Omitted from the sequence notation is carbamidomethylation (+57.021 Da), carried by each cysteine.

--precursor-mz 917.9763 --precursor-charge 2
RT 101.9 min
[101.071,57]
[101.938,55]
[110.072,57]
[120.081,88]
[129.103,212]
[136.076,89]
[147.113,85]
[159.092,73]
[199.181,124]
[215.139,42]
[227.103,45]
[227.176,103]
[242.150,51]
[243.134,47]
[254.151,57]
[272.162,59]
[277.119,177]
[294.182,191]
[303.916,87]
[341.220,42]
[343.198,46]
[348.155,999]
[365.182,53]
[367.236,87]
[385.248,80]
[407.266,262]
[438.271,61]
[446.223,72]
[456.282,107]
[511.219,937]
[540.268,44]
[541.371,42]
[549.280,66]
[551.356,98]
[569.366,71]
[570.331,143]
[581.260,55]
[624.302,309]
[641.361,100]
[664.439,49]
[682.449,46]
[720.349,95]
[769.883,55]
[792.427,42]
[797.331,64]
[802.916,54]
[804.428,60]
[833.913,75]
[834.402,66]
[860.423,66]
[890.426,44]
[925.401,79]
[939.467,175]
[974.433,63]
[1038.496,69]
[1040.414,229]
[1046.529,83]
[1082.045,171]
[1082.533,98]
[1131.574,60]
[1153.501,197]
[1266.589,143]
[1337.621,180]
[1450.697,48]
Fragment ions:
| m/z | ion |
|---|---|
| 147.113 | y1 +K |
| 365.182 | y2 +W[Dioxidation] |
| 581.260 | y4 +TD |
| 797.331 | y6 +SE |
| 1040.414 | y8 +DQ |
| 1153.501 | y9 +I |
| 1266.589 | y10 +L |
| 1337.621 | y11 +A |
| 1450.697 | y12 +L |
| 227.176 | b2 +IL |
| 385.248 | b4 +GT |
| 569.366 | b6 +LA |
| 682.449 | b7 +L |
| 129.103 | y1-H2O |
| 348.155 | y2-NH3 |
| 367.236 | b4-H2O |
| 551.356 | b6-H2O |
| 664.439 | b7-H2O |
| 199.181 | a2 |
| 541.371 | a6 |
| 254.151 | LGT-H2O internal |
| 272.162 | LGT internal |
| 343.198 | GTLA internal |
| 101.071 | Imm-Q |
| 159.092 | Imm-W |
Peptide: ILGTLALIDQSETDW[Dioxidation]K - 90%
Modifications: dioxidation on W15
Precursor error: +1.1 ppm
Share of listed intensity explained: 42%
Organism: Mus musculus
Precursor neutral mass: 1833.938 Da
Residues whose order the peaks leave open: G3-T4, D9-Q10, S11-E12, T13-D14

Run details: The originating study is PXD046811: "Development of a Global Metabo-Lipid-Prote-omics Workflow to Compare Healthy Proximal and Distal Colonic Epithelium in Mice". The sample analysed here came from Mus musculus. The proteins underwent trypsin digestion. Run on Q Exactive HF-X, fragmented with HCD.